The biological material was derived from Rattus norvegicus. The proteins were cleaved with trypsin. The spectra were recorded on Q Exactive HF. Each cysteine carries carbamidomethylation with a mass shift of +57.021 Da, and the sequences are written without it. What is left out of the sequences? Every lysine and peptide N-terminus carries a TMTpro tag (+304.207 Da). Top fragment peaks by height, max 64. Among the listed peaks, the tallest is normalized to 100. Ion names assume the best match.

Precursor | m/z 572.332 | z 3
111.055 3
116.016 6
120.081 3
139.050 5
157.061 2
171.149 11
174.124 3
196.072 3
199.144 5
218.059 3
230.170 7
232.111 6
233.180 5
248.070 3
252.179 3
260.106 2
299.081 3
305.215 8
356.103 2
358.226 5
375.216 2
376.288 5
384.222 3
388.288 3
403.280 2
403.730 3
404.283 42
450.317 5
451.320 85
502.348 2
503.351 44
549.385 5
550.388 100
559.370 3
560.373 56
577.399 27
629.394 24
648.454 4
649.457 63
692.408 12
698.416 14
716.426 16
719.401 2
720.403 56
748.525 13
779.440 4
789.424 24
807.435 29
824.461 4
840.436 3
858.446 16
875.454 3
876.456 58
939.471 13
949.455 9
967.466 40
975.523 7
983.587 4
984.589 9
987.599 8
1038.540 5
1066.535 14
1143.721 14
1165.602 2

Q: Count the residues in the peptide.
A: 10 residues.

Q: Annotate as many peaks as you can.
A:
- 171.149: int. VV-28
- 199.144: int. VV
- 218.059: int. GC
- 232.111: int. CV-28
- 248.070: int. CS
- 260.106: int. CV
- 305.215: intact tag
- 376.288: a1
- 404.283: b1
- 451.320: y1
- 503.351: b2
- 550.388: y2
- 560.373: b3
- 649.457: y3
- 692.408: a4
- 720.403: b4
- 748.525: y4
- 779.440: a5
- 789.424: b5-18
- 807.435: b5
- 939.471: a6
- 949.455: b6-18
- 967.466: b6
- 1038.540: a7
- 1066.535: b7
- 1165.602: b8

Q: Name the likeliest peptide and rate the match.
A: VVGCSCVVVK [0.99]

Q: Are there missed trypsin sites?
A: Missed cleavages: none.